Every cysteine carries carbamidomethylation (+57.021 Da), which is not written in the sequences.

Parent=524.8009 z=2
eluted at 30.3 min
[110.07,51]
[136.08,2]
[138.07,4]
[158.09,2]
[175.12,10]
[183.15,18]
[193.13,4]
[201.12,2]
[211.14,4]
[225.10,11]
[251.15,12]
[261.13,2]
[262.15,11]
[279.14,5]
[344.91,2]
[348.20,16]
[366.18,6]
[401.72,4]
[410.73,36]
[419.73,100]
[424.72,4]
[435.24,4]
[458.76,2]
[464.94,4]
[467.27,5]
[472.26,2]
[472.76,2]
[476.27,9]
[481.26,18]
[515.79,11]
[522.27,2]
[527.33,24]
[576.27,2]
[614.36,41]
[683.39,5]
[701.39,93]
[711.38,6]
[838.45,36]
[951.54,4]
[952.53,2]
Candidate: PLHSSPAALR
Conf.: high
Precursor mass error: +4.5 ppm | Explained intensity: 86% | From protein: Speriolin-like protein (SPATC1L, Q9H0A9) | Taxon: Homo sapiens | Observed mass: 1047.587 Da
Interpreted peaks: 419.73 -> y8(2+), 701.39 -> y7, 110.07 -> H immonium, 614.36 -> y6, 410.73 -> y8-H2O(2+), 838.45 -> y8, 527.33 -> y5, 183.15 -> a2, 348.20 -> b3, 251.15 -> internal LH, 225.10 -> internal HS, 515.79 -> prec-H2O(2+), 175.12 -> y1, 476.27 -> y9(2+), 467.27 -> y9-H2O(2+), 683.39 -> y7-H2O, 951.54 -> y9, 211.14 -> b2, 435.24 -> b4, 193.13 -> b2-H2O, 158.09 -> y1-NH3, 522.27 -> b5

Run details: Sample organism: Homo sapiens. Fragmentation | HCD.